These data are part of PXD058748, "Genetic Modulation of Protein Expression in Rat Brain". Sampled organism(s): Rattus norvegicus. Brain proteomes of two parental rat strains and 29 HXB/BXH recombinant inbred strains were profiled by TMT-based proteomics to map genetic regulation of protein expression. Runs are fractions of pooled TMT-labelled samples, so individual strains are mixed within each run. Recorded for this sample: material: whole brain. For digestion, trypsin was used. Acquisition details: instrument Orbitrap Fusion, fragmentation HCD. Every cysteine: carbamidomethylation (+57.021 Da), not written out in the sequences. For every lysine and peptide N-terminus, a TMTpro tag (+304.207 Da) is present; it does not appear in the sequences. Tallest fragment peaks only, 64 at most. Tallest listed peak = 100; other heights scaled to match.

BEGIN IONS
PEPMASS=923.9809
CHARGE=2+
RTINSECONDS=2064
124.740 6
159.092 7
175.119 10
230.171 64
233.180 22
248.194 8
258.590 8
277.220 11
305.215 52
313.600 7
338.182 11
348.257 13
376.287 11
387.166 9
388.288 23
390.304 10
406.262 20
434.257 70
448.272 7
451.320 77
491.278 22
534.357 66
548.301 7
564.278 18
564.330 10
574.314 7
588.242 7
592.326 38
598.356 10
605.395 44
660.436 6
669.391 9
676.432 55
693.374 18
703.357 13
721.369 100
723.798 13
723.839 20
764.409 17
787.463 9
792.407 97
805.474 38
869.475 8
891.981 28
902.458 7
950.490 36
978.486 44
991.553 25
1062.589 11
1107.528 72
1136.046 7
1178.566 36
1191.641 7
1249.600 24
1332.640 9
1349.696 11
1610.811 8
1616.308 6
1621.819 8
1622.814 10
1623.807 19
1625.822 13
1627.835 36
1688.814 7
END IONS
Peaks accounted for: {"159.092": "imm(W)", "305.215": "cleaved tag", "387.166": "internal EAW", "406.262": "a1", "434.257": "b1", "451.320": "y1", "491.278": "b2", "534.357": "y2-CH4SO", "564.330": "a3", "574.314": "b3-H2O", "592.326": "b3", "598.356": "y2", "605.395": "y3-CH4SO", "669.391": "y3", "676.432": "y4-CH4SO", "693.374": "a4", "703.357": "b4-H2O", "721.369": "b4", "764.409": "a5", "792.407": "b5", "805.474": "y5-CH4SO", "869.475": "y5", "891.981": "p-CH4SO 2+", "950.490": "a6", "978.486": "b6", "991.553": "y6-CH4SO", "1062.589": "y7-CH4SO", "1107.528": "b7", "1178.566": "b8", "1191.641": "y8-CH4SO", "1249.600": "b9", "1332.640": "b10-CH4SO", "1349.696": "y10-CH4SO"}
Peptide call: EGTEAWEAAM(ox)K (prob. 0.99)
PTMs: oxidation on M10
Calculated mass: 1845.9428 Da
Mass error: +2.4 ppm
Share of listed intensity explained: 72%
Bond coverage: 10 of 10